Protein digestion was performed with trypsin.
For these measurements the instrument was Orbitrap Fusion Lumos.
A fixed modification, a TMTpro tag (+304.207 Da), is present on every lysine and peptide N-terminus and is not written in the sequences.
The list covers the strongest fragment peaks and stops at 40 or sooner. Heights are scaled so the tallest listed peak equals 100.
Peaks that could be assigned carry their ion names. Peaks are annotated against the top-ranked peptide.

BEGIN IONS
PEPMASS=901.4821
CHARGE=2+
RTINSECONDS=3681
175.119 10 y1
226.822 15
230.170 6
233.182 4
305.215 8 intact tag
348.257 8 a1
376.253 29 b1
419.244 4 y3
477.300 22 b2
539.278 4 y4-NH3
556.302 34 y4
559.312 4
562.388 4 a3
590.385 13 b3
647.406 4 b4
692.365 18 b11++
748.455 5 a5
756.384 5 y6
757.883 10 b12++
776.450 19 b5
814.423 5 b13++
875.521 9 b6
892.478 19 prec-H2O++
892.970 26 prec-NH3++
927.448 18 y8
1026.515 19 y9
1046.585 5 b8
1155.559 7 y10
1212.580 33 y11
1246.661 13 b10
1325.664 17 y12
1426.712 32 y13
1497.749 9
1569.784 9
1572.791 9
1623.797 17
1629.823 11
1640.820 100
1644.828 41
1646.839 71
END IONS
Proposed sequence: ATLGEVGNAEHMLR
Probability: 99%
Modified residues: only the fixed ones
Calculated mass: 1800.9477 Da
Share of listed intensity explained: 57%
Bond coverage: 11 of 13
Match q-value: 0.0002